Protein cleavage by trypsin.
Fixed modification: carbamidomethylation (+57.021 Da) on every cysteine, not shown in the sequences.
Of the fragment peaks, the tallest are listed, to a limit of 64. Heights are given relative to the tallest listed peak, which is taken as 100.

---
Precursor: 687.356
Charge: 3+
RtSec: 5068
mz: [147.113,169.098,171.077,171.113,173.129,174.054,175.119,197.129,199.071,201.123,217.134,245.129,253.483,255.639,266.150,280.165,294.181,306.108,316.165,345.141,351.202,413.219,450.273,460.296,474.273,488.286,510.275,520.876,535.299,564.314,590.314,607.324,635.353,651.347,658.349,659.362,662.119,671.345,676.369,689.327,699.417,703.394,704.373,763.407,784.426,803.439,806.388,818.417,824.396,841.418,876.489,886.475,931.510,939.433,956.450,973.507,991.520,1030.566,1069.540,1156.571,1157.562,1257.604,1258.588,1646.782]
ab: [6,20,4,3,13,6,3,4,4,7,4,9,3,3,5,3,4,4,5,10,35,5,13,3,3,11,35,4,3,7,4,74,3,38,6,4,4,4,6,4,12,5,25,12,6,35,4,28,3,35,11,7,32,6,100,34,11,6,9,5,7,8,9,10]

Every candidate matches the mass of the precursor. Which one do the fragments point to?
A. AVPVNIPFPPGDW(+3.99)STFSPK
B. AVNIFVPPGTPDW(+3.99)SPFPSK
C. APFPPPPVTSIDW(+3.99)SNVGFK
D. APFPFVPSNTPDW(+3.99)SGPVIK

C, that is, APFPPPPVTSIDW(+3.99)SNVGFK. b and y ions that find a matching peak: 2 for A, 2 for B, 19 for C and 5 for D.

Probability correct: 0.90
Fragment matches: y1 147.113, y2 294.181, y3 351.202, y4 450.273, y5 564.314, y6 651.347, y7 841.418, y8 956.450, y9 1069.540, y10 1156.571, y11 1257.604, b2 169.098, b3 316.165, b4 413.219, b5 510.275, b6 607.324, b7 704.373, b8 803.439, b10 991.520, y7-NH3 824.396, y8-NH3 939.433, b9-H2O 886.475, b10-H2O 973.507, internal-VT-CO 173.129, internal-PV 197.129, internal-VT 201.123, internal-PF-CO 217.134, internal-PF 245.129, internal-DW(+3.99) 306.108, internal-PPPPV 488.286